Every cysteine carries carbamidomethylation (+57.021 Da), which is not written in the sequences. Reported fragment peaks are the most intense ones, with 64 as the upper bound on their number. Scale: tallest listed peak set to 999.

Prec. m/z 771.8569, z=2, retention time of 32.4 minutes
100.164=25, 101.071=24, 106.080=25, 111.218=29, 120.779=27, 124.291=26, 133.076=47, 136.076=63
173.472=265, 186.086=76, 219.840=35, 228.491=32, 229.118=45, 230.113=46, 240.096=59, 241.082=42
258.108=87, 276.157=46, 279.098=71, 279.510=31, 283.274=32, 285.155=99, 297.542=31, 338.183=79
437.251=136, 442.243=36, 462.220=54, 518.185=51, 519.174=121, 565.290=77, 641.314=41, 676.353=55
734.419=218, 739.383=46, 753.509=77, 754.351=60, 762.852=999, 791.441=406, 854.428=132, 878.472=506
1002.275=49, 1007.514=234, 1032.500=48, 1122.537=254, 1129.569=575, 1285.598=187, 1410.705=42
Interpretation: QEYDESGPSIVYR [0.99]
Molecular formula: C67H99N17O25 | Monoisotopic mass: 1541.6998 Da | Mass error: -0.4 ppm | Cleavages seen: 8 of 12 | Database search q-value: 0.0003 | Neutral mass: 1541.699 Da | Residues whose order the peaks leave open: Q1-E2, P8-I10, Y12-R13
Fragment annotation:
m/z 338.183: y2
m/z 437.251: y3
m/z 734.419: y6
m/z 791.441: y7
m/z 878.472: y8
m/z 1007.514: y9
m/z 1122.537: y10
m/z 1285.598: y11
m/z 258.108: b2
m/z 240.096: b2-H2O
m/z 241.082: b2-NH3
m/z 518.185: b4-H2O
m/z 519.174: b4-NH3
m/z 101.071: a1
m/z 230.113: a2
m/z 762.852: parent-H2O++
m/z 279.098: int. YD
m/z 136.076: Y immonium

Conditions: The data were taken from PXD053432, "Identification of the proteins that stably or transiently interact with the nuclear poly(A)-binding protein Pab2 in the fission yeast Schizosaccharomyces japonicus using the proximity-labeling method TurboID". The sample was prepared from Schizosaccharomyces japonicus. The protein sample was treated with trypsin for digestion. Acquired on Orbitrap Fusion with HCD.